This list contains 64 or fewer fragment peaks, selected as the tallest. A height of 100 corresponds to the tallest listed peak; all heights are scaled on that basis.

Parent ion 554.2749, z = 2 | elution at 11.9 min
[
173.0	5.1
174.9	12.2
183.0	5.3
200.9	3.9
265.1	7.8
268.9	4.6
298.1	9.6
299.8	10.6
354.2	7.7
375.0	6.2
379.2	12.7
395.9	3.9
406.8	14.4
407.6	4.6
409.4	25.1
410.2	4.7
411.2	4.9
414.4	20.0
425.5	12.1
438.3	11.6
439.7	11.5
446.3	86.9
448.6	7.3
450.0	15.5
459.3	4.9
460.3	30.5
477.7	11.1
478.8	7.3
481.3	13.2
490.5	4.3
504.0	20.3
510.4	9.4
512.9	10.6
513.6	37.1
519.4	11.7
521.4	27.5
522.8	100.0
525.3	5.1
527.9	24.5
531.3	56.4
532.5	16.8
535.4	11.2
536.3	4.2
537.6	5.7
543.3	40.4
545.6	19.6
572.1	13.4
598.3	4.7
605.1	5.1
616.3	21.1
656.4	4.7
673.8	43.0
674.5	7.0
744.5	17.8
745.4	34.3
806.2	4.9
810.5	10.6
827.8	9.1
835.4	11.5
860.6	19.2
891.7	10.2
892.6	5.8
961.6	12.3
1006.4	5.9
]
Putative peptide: TVTSGMAPDTK, 98%
Mods: none
Molecular formula: C45H78N12O18S
Calculated mass: 1106.5278 Da
Mass error: +6.7 ppm
Matched intensity: 26%
Backbone bonds with an ion: 6 of 10
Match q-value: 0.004
Source protein: Dynamin-like GTPase OPA1, mitochondrial (OPA1, O60313)
Organism: Homo sapiens
Observed mass: 1106.535 Da
Order taken from the database: V2-G5, D9-T10
Assigned peaks: 446.3 [b5], 531.3 [y5], 745.4 [b8], 460.3 [y4], 504.0 [y10++], 545.6 [p-H2O++], 961.6 [b10], 183.0 [b2-H2O]

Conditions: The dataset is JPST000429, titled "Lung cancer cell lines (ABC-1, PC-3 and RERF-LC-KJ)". Biological source: Homo sapiens. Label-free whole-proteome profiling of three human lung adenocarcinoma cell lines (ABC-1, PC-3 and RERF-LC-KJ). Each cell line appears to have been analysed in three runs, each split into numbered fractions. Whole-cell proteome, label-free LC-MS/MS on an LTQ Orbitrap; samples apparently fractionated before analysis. Experimental condition: strain: ABC-1; material: cells; health: lung adenocarcinoma. For digestion, trypsin was used. Instrument: LTQ Orbitrap; fragmentation: CID. Expect fragment mass errors of up to 0.5 m/z.